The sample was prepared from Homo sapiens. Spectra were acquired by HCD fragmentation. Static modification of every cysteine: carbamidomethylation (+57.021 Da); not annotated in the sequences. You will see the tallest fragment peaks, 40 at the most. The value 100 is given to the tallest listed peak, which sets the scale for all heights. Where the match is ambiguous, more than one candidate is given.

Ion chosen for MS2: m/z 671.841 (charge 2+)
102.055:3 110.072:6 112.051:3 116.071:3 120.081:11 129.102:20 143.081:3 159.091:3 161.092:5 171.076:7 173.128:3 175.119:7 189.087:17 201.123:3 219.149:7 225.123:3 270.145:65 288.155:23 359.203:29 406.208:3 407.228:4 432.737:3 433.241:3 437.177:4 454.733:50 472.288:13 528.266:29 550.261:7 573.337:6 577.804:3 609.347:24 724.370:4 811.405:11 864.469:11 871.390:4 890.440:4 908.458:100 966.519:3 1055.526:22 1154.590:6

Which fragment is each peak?
y1 175.12, y3 359.20, y4 472.29, y5 609.35, y6 724.37, y7 811.41, y7²⁺ 406.21, y8 908.46, y8²⁺ 454.73, y9 1055.53, y9²⁺ 528.27, y10 1154.59, y10²⁺ 577.80, b2 189.09, b3 288.16, b8 871.39, y8-H2O 890.44, b2-H2O 171.08, b3-H2O 270.15, a2 161.09, TV-CO internal 173.13, TV internal 201.12, PSDH internal 437.18, PSDHI internal 550.26, Imm-H 110.07, Imm-F 120.08

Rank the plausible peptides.
STVFPSDHIPSR
Posterior probability: 0.99

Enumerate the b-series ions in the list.
b2, b3 and b8.